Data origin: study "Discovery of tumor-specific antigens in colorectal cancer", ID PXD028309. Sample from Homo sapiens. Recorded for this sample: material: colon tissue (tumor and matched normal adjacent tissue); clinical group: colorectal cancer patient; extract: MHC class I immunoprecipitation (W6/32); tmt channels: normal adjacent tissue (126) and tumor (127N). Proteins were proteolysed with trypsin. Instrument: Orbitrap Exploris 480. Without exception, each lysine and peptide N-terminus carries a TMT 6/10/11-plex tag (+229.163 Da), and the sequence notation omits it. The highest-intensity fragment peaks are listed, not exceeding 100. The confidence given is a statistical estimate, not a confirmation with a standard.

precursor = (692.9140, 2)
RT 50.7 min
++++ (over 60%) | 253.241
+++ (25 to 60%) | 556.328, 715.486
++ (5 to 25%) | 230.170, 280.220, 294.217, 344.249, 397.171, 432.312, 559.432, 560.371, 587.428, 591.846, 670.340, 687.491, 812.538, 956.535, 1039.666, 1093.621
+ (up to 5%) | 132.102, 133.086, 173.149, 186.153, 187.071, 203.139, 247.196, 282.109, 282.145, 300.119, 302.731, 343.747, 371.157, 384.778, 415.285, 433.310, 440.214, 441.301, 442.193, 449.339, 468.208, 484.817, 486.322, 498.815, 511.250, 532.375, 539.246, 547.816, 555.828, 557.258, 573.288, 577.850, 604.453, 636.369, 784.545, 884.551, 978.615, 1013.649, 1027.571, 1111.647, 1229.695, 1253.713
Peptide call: KQPPSDAAL, 99%
Bonds covered: 7 of 8 | Source protein: E3 ubiquitin-protein ligase RNF213 (RNF213, Q63HN8)
Fragment ions: 132.102 -> y1+ +L; 203.139 -> y2+ +A; 573.288 -> y6+; 670.340 -> y7+ +P; 587.428 -> b1+ +K; 715.486 -> b2+ +Q; 812.538 -> b3+ +P; 498.815 -> b5++ +PS; 1111.647 -> b6+ +D; 556.328 -> b6++; 591.846 -> b7++ +A; 1253.713 -> b8+ +A; 978.615 -> b5-H2O+; 547.816 -> b6-NH3++; 559.432 -> a1+; 687.491 -> a2+; 784.545 -> a3+; 187.071 -> internal-DA; 282.109 -> internal-PSD-H2O; 282.145 -> internal-PPS; 300.119 -> internal-PSD; 371.157 -> internal-PSDA; 397.171 -> internal-PPSD; 442.193 -> internal-PSDAA; 468.208 -> internal-PPSDA; 539.246 -> internal-PPSDAA; 230.170 -> intact tag